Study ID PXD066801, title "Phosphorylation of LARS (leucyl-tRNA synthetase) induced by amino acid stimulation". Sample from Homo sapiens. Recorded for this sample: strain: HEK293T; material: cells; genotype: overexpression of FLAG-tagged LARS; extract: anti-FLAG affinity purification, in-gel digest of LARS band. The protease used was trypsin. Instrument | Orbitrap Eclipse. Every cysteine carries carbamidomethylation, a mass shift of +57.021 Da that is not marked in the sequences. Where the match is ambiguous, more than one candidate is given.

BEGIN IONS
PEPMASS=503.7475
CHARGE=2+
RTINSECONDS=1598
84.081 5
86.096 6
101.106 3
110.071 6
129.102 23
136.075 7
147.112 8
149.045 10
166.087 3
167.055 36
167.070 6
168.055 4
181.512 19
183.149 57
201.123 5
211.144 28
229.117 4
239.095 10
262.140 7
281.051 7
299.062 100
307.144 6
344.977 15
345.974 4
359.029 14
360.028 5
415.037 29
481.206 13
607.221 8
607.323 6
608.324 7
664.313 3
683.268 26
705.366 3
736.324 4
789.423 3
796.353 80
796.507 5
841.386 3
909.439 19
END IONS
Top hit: PILSDSSCK
Conf.: confident, 99%
Precursor mass error: +0.3 ppm
Intensity explained: 45%
Observed mass: 1005.480 Da
Peaks accounted for: y1 (147.112), y2 (307.144), y4 (481.206), y6 (683.268), y7 (796.353), y8 (909.439), b2 (211.144), y1-H2O (129.102), a2 (183.149), K-NH3 immonium (84.081), L/I immonium (86.096), K immonium (101.106)